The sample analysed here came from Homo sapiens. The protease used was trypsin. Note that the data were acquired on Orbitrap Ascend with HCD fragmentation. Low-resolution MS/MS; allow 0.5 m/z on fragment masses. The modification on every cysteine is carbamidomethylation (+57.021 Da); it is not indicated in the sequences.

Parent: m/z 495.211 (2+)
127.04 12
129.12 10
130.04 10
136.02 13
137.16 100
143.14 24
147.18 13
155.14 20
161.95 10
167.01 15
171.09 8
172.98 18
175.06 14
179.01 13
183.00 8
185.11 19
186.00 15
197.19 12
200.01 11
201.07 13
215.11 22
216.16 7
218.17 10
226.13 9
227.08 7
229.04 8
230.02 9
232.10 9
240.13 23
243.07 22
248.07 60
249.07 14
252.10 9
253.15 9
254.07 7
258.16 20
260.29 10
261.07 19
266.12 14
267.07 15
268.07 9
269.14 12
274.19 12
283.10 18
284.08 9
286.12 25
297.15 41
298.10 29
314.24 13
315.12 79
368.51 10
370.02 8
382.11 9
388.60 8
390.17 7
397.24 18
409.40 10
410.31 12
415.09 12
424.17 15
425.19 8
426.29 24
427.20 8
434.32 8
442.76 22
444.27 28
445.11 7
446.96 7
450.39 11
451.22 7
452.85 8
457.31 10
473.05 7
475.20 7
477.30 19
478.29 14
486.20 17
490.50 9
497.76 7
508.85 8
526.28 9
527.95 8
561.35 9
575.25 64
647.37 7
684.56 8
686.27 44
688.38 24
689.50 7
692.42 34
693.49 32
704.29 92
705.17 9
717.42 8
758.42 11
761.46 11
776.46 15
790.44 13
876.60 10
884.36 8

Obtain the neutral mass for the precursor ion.
Evaluating 2 × (m/z − 1.00728) gives 988.407 Da.

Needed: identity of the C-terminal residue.
It is cysteine (C).

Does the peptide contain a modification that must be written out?
Yes, list a heavy SILAC label on K7.

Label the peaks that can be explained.
179.01: y1; 315.12: y2; 444.27: y3; 575.25: y4; 704.29: y5; 172.98: b2; 286.12: b3; 415.09: b4; 297.15: y2-H2O; 155.14: b2-H2O; 258.16: a3; 486.20: precursor-H2O(2+); 445.11: y3 iso1; 705.17: y5 iso1

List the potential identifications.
{"DGLEMEK(+8.01)C": 0.99}

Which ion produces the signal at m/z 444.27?
The signal at m/z 444.27 is annotated y3: the last 3 residues (EKC), charge 1+.

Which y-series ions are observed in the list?
y1, y2, y3, y4 and y5.

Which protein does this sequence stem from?
Translationally-controlled tumor protein (TPT1, P13693), residues 165 to 172.